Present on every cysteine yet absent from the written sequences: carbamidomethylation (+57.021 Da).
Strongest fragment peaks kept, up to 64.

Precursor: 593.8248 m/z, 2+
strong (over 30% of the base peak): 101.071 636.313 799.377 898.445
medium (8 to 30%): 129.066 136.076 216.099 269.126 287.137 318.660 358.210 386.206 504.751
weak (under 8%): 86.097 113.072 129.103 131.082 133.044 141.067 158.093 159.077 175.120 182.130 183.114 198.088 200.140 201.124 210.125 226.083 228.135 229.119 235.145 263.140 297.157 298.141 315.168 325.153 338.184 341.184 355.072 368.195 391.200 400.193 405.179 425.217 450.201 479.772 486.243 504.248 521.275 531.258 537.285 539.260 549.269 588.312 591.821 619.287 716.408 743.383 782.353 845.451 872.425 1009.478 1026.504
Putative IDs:
  LDIEKEQGVR | very likely
Modified residues: none
Calculated monoisotopic mass: 1185.6354 Da
Error: -0.3 ppm
Matched intensity: 15%
Precursor neutral mass: 1185.635 Da
Residues the ladder does not order: E6-V9
Peak annotations: Imm-Q 101.071, Imm-L/I 86.097, y1 175.120, y8^2 479.772, y9^2 537.285, y6 716.408, y5 588.312, y7 845.451, b2 229.119, y1-NH3 158.093, a2 201.124

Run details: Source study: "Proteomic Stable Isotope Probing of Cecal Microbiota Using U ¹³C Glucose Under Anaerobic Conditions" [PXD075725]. Sample conditions: organism: mouse cecal microbiota; treatment: 100% U-13C glucose labelling; medium: deoxygenated M9 medium with 0.3 g/L sodium thioglycolate; setting: anaerobic incubation. Digested with trypsin. The instrument in this experiment was Orbitrap Fusion Lumos; ions were fragmented by HCD.